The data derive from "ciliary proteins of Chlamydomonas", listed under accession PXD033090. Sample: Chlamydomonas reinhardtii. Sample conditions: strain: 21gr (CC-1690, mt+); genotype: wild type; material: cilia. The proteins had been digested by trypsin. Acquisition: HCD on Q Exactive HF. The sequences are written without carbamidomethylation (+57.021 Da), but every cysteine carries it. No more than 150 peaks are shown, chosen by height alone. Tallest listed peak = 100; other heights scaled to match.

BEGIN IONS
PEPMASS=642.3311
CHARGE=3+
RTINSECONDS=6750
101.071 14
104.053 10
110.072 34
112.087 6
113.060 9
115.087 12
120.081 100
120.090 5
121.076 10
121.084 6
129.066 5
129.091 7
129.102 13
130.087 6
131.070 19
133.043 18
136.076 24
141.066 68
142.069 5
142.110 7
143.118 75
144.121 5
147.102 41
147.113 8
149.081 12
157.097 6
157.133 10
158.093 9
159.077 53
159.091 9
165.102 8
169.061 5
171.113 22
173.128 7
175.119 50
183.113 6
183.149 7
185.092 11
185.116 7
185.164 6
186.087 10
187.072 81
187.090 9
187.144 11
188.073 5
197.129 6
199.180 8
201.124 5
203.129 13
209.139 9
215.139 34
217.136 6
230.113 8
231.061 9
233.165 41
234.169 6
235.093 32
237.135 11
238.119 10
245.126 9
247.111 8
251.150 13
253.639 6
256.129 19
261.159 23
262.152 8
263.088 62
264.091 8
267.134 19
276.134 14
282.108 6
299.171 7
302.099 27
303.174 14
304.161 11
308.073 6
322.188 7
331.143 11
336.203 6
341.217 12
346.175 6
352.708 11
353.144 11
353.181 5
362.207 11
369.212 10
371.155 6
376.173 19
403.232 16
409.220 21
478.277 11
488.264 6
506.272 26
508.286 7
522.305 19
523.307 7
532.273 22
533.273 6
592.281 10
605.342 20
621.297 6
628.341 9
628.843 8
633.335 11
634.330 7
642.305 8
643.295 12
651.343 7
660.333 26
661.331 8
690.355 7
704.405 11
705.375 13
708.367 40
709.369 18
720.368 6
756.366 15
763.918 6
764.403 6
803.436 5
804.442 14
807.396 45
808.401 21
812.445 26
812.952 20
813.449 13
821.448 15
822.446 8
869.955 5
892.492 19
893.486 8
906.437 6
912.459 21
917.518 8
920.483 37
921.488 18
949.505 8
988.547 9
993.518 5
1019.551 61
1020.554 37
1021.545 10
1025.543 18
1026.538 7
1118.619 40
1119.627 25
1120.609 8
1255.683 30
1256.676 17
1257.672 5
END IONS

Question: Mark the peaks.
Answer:
ion	m/z
y1	175.119
y2	304.161
y3	403.232
y4	532.273
y5	660.333
y6	807.396
y7	920.483
y8	1019.551
y9	1118.619
y10	1255.683
y10++	628.341
y13++	763.918
y14++	812.445
y15++	869.955
b2	187.072
b3	302.099
b9	906.437
b12++	633.335
y1-NH3	158.093
y14-H2O++	803.436
b2-H2O	169.061
a2	159.077
int. PSA-H2O	238.119
int. PSA	256.129
int. ALH	322.188
int. HVV	336.203
int. PSAL	369.212
int. DPSA	371.155
int. SALH	409.220
int. PSALH	506.272
int. PSALHV	605.342
imm(Q)	101.071
imm(H)	110.072
imm(R-NH3)	112.087
imm(F)	120.081
imm(F) isotope	121.084
b2 isotope	188.073
y4 isotope	533.273
y10++ isotope	628.843
y5 isotope	661.331
y6 isotope	808.401
y14++ isotope	812.952
y14++ 2nd isotope	813.449
y7 isotope	921.488
y8 isotope	1020.554
y9 isotope	1119.627
y10 isotope	1256.676
y10 2nd isotope	1257.672

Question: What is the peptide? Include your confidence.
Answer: ADDPSALHVVLFQEVER
Estimated probability: 99%
Lower-ranked matches: -

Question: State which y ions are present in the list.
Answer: y1, y2, y3, y4, y5, y6, y7, y8, y9, y10, y13, y14 and y15.

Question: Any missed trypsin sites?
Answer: The peptide contains none.